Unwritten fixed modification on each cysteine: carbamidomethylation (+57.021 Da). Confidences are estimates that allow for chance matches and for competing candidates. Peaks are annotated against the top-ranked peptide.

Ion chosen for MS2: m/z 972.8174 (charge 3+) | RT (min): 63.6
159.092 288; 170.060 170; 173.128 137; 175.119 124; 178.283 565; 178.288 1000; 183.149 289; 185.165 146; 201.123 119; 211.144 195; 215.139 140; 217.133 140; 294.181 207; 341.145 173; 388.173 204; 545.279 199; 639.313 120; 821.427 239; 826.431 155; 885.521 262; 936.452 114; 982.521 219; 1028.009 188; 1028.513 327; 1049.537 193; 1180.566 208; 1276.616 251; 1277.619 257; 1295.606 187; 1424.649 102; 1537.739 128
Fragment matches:
821.427: y7
545.279: y5
1049.537: y9
1295.606: y11
826.431: b8
185.165: a2
1537.739: y13
175.119: y1
936.452: y8
1424.649: y12
Matches: {"LVEEGAQVSAGQPILEMDLDYLNANAR": 0.90}
PTMs: none
Precursor error: -1.1 ppm
Matched intensity: 23%
From protein: PTS system N-acetylglucosamine-specific EIICBA component (nagE, P09323)
Order taken from the database: L1-V8, S9-I14, M17-D18, Y21-L22, N23-A26

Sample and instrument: The sample was prepared from Escherichia coli. The sample: run type: fraction series; strain: K12; material: affinity pull-down eluate from cell lysate; genotype: SPA-tagged yacL; treatment: anti-FLAG pull-down, bait YacL; extract: sulfo-SDA crosslinked tryptic peptides, peptide size exclusion fraction; fraction: SEC fraction 06. Proteolysis: trypsin. Spectra were acquired on Orbitrap Fusion Lumos.